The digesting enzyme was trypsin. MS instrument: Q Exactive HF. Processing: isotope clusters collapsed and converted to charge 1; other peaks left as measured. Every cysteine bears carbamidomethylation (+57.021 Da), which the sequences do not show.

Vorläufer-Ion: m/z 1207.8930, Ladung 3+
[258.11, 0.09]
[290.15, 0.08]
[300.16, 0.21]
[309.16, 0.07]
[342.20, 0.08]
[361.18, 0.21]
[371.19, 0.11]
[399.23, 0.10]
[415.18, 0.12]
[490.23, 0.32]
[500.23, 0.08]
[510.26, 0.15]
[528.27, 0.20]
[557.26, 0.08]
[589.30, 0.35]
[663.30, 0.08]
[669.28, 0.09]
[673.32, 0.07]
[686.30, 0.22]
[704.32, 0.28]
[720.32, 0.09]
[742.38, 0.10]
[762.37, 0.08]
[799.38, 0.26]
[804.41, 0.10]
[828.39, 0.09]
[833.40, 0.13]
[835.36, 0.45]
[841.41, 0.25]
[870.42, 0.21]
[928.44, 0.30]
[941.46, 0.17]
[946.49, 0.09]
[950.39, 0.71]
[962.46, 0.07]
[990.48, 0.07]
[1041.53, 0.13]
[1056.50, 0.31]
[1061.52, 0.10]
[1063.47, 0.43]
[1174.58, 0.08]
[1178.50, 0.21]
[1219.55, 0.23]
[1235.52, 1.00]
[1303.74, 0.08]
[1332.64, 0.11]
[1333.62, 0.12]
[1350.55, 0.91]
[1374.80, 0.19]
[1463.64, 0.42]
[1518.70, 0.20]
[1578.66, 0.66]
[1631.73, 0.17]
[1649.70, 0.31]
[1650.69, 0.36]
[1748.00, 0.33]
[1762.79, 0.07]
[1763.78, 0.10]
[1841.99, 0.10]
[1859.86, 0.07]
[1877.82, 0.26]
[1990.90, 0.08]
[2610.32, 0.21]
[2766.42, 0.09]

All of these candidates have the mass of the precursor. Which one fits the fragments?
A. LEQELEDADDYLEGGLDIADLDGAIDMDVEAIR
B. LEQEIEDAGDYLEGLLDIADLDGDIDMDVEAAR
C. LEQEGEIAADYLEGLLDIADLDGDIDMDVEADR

LEQEGEIAADYLEGLLDIADLDGDIDMDVEADR, candidate C.

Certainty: 99%
Matched peaks: 1235.52 [y11], 1350.55 [y12], 950.39 [y8], 1578.66 [y14], 835.36 [y7], 1063.47 [y9], 1463.64 [y13], 589.30 [y5], 490.23 [y4], 1056.50 [b10], 1649.70 [y15], 704.32 [y6], 799.38 [b7], 1877.82 [y17], 1219.55 [b11], 686.30 [b6], 361.18 [y3], 1178.50 [y10], 870.42 [b8], 300.16 [int(GEI)], 1518.70 [b14], 941.46 [b9], 415.18 [int(DIAD)], 1332.64 [b12], 371.19 [b3], 399.23 [int(GLLD)], 1763.78 [y16 M+1], 669.28 [b6-17], 258.11 [int(EQ)], 342.20 [int(LLD)], 1990.90 [y18], 557.26 [b5], 500.23 [b4], 290.15 [y2], 1762.79 [y16]